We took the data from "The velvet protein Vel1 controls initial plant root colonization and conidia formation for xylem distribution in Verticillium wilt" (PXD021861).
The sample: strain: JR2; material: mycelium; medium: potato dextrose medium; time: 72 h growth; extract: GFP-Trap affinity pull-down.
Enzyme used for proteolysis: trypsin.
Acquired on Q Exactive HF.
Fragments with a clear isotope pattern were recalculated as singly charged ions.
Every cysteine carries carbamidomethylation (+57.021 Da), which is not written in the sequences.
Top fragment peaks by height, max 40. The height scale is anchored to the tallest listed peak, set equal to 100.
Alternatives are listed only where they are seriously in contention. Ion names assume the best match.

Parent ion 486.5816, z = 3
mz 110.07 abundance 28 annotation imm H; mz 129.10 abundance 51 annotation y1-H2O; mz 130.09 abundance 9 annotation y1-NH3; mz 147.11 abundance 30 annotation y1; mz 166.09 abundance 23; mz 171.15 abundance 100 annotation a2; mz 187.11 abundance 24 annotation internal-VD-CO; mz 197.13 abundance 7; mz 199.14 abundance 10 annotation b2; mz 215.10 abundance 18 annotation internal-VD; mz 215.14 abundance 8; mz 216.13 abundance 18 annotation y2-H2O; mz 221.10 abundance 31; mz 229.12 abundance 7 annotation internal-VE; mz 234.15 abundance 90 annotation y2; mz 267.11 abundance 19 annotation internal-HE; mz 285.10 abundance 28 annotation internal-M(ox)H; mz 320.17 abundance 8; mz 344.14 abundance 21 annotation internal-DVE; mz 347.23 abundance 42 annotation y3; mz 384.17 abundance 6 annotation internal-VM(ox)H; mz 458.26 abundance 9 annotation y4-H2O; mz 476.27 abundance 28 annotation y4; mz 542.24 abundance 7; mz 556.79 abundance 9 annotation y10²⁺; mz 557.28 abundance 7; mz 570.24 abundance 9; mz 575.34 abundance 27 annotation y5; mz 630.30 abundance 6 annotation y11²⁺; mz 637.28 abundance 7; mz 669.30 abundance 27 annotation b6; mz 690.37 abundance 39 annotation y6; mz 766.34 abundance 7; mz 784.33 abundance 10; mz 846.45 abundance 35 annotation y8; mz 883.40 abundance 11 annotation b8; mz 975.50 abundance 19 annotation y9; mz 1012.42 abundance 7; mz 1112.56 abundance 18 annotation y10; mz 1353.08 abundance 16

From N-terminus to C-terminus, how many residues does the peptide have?
Number of residues: 13.

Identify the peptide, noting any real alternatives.
VVM(ox)HEGVDVEISK
Assignment confidence: high, 99%

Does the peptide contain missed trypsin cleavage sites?
Missed cleavages: none.

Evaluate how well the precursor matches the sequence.
m/z calculated: 486.5817. Resulting error: -0.1 ppm.

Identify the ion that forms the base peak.
The ion at m/z 171.15 is a2, corresponding to the first 2 residues (VV), charge 1+, minus CO.